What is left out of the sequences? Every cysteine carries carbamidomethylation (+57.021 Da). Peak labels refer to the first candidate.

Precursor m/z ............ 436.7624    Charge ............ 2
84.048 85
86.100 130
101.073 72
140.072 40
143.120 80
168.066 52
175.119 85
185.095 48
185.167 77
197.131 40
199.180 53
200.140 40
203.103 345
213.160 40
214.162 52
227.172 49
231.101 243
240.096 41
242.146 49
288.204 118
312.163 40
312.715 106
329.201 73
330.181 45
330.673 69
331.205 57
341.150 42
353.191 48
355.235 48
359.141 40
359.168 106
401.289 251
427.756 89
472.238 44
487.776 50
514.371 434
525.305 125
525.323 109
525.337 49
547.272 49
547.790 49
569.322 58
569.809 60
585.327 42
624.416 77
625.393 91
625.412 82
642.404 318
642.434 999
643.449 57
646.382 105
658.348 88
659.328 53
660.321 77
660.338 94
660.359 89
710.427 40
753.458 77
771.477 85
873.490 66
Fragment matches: {"y1": 175.119, "y2": 288.204, "y3": 401.289, "y4": 514.371, "y5": 642.434, "y6": 771.477, "b2": 231.101, "b4": 472.238, "b5": 585.327, "y5-NH3": 625.412, "y6-H2O": 753.458, "b3-H2O": 341.150, "a2": 203.103, "prec-H2O 2+": 427.756, "int QLI": 355.235}
Top candidate: TEQLIIR [99%]
Mods: none; Elemental formula: C38H69N11O12; Precursor error: -2.8 ppm; Share of listed intensity explained: 48%; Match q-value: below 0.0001; From protein: NPC intracellular cholesterol transporter 1 (NPC1, O15118); Position in protein: 405-411; Species: Homo sapiens; Neutral mass: 871.510 Da; Order not shown by the fragments: none

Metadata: The biological source of the sample is Homo sapiens. The enzyme used for digestion was trypsin. For these measurements the instrument was TripleTOF 5600.